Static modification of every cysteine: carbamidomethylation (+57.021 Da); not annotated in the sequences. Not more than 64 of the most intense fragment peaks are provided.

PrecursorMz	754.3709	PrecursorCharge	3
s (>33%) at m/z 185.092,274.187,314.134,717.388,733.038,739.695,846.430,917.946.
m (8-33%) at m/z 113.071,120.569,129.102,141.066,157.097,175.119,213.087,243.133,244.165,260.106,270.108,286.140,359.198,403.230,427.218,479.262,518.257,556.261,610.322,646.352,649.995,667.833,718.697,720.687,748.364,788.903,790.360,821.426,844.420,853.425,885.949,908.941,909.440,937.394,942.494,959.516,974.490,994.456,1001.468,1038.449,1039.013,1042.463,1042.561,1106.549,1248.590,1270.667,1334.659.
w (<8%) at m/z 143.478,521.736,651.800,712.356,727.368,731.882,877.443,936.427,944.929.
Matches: {"[Delta:H(2)C(2)]-TGELEENKDIM[Oxidation]LEAKDEVR": "fairly high"}
PTMs: an acetaldehyde adduct on the N-terminus and oxidation on M11
Theoretical neutral mass: 2260.0893 Da
Precursor error: +0.7 ppm
Matched intensity: 75%
Backbone bonds with an ion: 17 of 18
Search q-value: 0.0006
From protein: Chromosome condensation protein dpy-27 (dpy-27, P48996)
Ions assigned:
m/z 157.097: a2
m/z 175.119: y1
m/z 185.092: b2
m/z 243.133: internal EL
m/z 274.187: y2
m/z 286.140: a3
m/z 314.134: b3
m/z 359.198: y6++
m/z 403.230: y3
m/z 427.218: b4
m/z 518.257: y4
m/z 521.736: b9++
m/z 556.261: b5
m/z 610.322: y10++
m/z 646.352: y5
m/z 649.995: y16+++
m/z 651.800: b11++
m/z 667.833: y11++
m/z 717.388: y6
m/z 731.882: y12++
m/z 733.038: p-CH4SO+++
m/z 748.364: p-H2O+++
m/z 788.903: y13++
m/z 821.426: y14-CH4SO++
m/z 844.420: y14-H2O++
m/z 846.430: y7
m/z 853.425: y14++
m/z 885.949: y15-CH4SO++
m/z 908.941: y15-H2O++
m/z 909.440: y15-H2O++ M+1
m/z 917.946: y15++
m/z 942.494: y8-NH3
m/z 959.516: y8
m/z 974.490: y16++
m/z 994.456: b17++
m/z 1039.013: y17++
m/z 1042.463: b9
m/z 1106.549: y9
m/z 1270.667: y11-CH4SO
m/z 1334.659: y11

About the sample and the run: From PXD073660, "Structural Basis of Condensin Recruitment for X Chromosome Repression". organism=Caenorhabditis elegans. Experimental condition: treatment: BS3 cross-linking; dose: 0.5 mM BS3; extract: in-gel trypsin digest of cross-linked bands. Digestion protease: trypsin. The measurements were made on Orbitrap Ascend.